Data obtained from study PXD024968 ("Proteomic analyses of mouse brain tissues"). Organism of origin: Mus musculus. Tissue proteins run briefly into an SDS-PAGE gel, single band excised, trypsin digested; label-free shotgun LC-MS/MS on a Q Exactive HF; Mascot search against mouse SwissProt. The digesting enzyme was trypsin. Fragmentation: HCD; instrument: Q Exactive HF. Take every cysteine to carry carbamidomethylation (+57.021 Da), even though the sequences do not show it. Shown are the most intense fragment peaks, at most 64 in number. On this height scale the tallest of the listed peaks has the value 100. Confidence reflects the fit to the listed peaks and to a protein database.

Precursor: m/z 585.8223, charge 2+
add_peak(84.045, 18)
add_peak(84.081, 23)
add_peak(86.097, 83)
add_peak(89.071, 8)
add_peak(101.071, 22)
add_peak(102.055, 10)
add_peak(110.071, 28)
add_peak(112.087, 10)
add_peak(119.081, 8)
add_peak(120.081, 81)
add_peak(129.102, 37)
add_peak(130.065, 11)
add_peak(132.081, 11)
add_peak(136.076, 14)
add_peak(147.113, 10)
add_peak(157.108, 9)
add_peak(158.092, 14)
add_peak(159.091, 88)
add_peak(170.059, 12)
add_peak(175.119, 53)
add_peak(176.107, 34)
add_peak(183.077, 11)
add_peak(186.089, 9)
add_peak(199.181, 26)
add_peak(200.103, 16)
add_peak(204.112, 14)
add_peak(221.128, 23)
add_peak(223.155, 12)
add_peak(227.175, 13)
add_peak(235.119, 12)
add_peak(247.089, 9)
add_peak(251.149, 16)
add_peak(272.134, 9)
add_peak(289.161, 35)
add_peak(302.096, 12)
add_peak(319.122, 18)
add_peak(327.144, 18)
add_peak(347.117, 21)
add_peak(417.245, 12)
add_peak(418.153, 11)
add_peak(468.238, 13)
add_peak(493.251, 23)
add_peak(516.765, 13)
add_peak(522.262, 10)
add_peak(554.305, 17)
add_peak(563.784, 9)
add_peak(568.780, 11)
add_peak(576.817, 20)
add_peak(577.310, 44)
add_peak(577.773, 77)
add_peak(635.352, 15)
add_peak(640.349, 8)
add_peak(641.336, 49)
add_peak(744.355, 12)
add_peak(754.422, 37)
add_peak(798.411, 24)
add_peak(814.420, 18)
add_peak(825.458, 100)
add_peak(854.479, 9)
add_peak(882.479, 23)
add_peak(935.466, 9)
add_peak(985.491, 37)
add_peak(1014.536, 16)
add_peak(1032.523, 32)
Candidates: {"RTVPWLENR": "99%"}
Mods: none; Chemical formula: C52H83N17O14; Matched intensity: 30%; From protein: Alpha-actinin-3 (Actn3, O88990); Neutral mass: 1169.630 Da; Stretches of unproven order: T2-V3, P4-W5, L6-E7
Ion assignments:
add_peak(84.045, 18) (imm. E-H2O)
add_peak(84.081, 23) (unknown)
add_peak(86.097, 83) (imm. L/I)
add_peak(89.071, 8) (unknown)
add_peak(101.071, 22) (unknown)
add_peak(102.055, 10) (imm. E)
add_peak(110.071, 28) (unknown)
add_peak(112.087, 10) (imm. R-NH3)
add_peak(119.081, 8) (unknown)
add_peak(120.081, 81) (unknown)
add_peak(129.102, 37) (unknown)
add_peak(130.065, 11) (unknown)
add_peak(132.081, 11) (unknown)
add_peak(136.076, 14) (unknown)
add_peak(147.113, 10) (unknown)
add_peak(157.108, 9) (y_1-H2O+)
add_peak(158.092, 14) (y_1-NH3+)
add_peak(159.091, 88) (imm. W)
add_peak(170.059, 12) (unknown)
add_peak(175.119, 53) (y_1+)
add_peak(176.107, 34) (unknown)
add_peak(183.077, 11) (unknown)
add_peak(186.089, 9) (unknown)
add_peak(199.181, 26) (unknown)
add_peak(200.103, 16) (unknown)
add_peak(204.112, 14) (unknown)
add_peak(221.128, 23) (unknown)
add_peak(223.155, 12) (unknown)
add_peak(227.175, 13) (unknown)
add_peak(235.119, 12) (unknown)
add_peak(247.089, 9) (unknown)
add_peak(251.149, 16) (unknown)
add_peak(272.134, 9) (y_2-NH3+)
add_peak(289.161, 35) (y_2+)
add_peak(302.096, 12) (unknown)
add_peak(319.122, 18) (unknown)
add_peak(327.144, 18) (unknown)
add_peak(347.117, 21) (unknown)
add_peak(417.245, 12) (unknown)
add_peak(418.153, 11) (unknown)
add_peak(468.238, 13) (unknown)
add_peak(493.251, 23) (unknown)
add_peak(516.765, 13) (unknown)
add_peak(522.262, 10) (unknown)
add_peak(554.305, 17) (unknown)
add_peak(563.784, 9) (unknown)
add_peak(568.780, 11) (unknown)
add_peak(576.817, 20) (precursor-H2O++)
add_peak(577.310, 44) (precursor-NH3++)
add_peak(577.773, 77) (unknown)
add_peak(635.352, 15) (unknown)
add_peak(640.349, 8) (b_5+)
add_peak(641.336, 49) (unknown)
add_peak(744.355, 12) (unknown)
add_peak(754.422, 37) (unknown)
add_peak(798.411, 24) (unknown)
add_peak(814.420, 18) (y_6+)
add_peak(825.458, 100) (unknown)
add_peak(854.479, 9) (unknown)
add_peak(882.479, 23) (b_7+)
add_peak(935.466, 9) (unknown)
add_peak(985.491, 37) (unknown)
add_peak(1014.536, 16) (y_8+)
add_peak(1032.523, 32) (unknown)
Probably mixed in: WCALSHLER/2 at m/z 586.29, with 347.12 (b_2+); 417.25 (y_3+); 418.15 (b_3+); 554.31 (y_4+); 641.34 (y_5+); 754.42 (y_6+); 825.46 (y_7+); 985.49 (y_8+)